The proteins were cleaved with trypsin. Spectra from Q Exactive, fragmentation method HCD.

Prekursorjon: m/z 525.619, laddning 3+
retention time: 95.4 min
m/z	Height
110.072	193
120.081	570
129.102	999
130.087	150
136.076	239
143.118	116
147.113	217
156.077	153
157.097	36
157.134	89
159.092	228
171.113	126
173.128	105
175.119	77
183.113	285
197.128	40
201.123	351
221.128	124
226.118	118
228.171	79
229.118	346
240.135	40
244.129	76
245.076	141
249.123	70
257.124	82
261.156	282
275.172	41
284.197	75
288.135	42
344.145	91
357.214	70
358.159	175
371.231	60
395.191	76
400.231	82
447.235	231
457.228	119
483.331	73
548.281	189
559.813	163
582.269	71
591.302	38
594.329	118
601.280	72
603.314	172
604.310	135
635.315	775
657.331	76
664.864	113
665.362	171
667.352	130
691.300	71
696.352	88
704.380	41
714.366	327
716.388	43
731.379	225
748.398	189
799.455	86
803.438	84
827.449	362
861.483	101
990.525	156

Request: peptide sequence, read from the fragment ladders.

For the precursor at m/z 525.619 in charge state 3+, the neutral mass is 1573.835 Da.

From the C-terminus, the y series, with water plus one proton (19.018) as its origin:
y1 147.113: +128.095 = K
y2 261.156: +114.043 = N
y3 447.235: +186.079 = W
y4 548.281: +101.046 = T
y5 635.315: +87.034 = S
y6 748.398: +113.083 = L/I
y7 861.483: +113.085 = L/I
y8 990.525: +129.042 = E
Whole peptide (MH+) minus the last y ion: 584.32 = a stretch that the mass alone does not identify

b ladder as read from the N-terminus, with a proton (1.007) as the base:
b2 229.118: +228.111 = possibly D + L/I, or E + V, or M + P
b3 358.159: +129.041 = E
b4 457.228: +99.069 = V
b6 714.366: +257.138 = possibly E + K, or R + T
b7 827.449: +113.083 = L/I

Across the two ladders, b 457.228 to the complement of y 990.525: 128.10 = K

From these steps alone: {228.111}EVKELLSTWNK. Any L could be I.

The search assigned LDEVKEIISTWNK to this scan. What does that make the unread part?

LD accounts for the 228.111 gap (calc. 228.111).
Total: 1573.835 Da calculated, 1573.835 Da from the precursor.

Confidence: 99%
Marked peaks: 129.102 = y1-H2O, 130.087 = y1-NH3, 147.113 = y1, 159.092 = W immonium, 201.123 = a2, 228.171 = int. VK, 229.118 = b2, 244.129 = y2-NH3, 245.076 = int. DE, 261.156 = y2, 288.135 = int. TW, 344.145 = int. DEV, 357.214 = int. EVK, 358.159 = b3, 371.231 = int. KEI, 447.235 = y3, 457.228 = b4, 548.281 = y4, 559.813 = y9²⁺, 635.315 = y5, 664.864 = y11-H2O²⁺, 665.362 = y11-NH3²⁺, 696.352 = b6-H2O, 714.366 = b6, 731.379 = y12²⁺, 748.398 = y6, 799.455 = a7, 827.449 = b7, 861.483 = y7, 990.525 = y8